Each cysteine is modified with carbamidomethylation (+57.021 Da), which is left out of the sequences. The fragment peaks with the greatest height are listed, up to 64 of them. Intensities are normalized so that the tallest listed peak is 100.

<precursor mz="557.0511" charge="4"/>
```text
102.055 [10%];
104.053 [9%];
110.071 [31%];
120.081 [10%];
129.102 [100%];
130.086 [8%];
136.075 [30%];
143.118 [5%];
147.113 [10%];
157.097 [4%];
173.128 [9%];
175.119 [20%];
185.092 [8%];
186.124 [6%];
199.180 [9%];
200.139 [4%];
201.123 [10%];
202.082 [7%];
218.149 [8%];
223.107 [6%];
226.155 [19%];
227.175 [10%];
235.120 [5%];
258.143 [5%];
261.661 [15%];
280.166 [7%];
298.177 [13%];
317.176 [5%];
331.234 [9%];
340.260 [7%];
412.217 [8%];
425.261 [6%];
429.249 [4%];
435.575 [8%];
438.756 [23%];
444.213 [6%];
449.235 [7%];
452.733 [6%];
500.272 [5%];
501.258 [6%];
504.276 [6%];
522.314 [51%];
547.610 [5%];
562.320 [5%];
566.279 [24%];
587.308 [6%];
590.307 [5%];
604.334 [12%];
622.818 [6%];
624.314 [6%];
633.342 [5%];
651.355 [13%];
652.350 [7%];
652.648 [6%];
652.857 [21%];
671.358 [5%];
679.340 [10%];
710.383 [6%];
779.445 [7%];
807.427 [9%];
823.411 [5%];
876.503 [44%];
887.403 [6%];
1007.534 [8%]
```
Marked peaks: 175.119 -> y1 +R, 425.261 -> y3 +HI, 522.314 -> y4 +P, 261.661 -> y4++, 651.355 -> y5 +E, 779.445 -> y6 +K, 876.503 -> y7 +P, 438.756 -> y7++, 1007.534 -> y8 +M, 504.276 -> y8++, 604.334 -> y10++ +SL, 652.857 -> y11++ +P, 435.575 -> y11+++, 429.249 -> b4, 679.340 -> b6 +SY, 807.427 -> b7 +K, 633.342 -> y5-H2O, 317.176 -> y5-H2O++, 412.217 -> b4-NH3, 452.733 -> b8-NH3++, 501.258 -> b9-NH3++, 157.097 -> internal-PS-CO, 173.128 -> internal-SL-CO, 185.092 -> internal-PS, 201.123 -> internal-SL, 202.082 -> internal-SN, 226.155 -> internal-PK, 235.120 -> internal-PH, 258.143 -> internal-KE, 280.166 -> internal-PSL-H2O, 298.177 -> internal-PSL, 102.055 -> imm. E, 104.053 -> imm. M, 110.071 -> imm. H, 136.075 -> imm. Y
Proposed peptides:
1. KSNVSYKNPSLMPKEPHIR, probability 99%
Modifications: none
Monoisotopic mass: 2224.1787 Da
Precursor mass error: -1.5 ppm
Intensity explained: 60%
Backbone bonds with an ion: 12 of 18
From protein: FACT complex subunit SPT16 (SUPT16H, Q9Y5B9)
Species: Homo sapiens
Neutral mass: 2224.175 Da
Order not shown by the fragments: K1-V4, S5-Y6, S10-L11, H17-I18

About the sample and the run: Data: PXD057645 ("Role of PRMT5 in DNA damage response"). Derived from Homo sapiens. Sample conditions: treatment: untreated. The proteins had been digested by trypsin. Fragmentation: HCD; instrument: Orbitrap Exploris 240.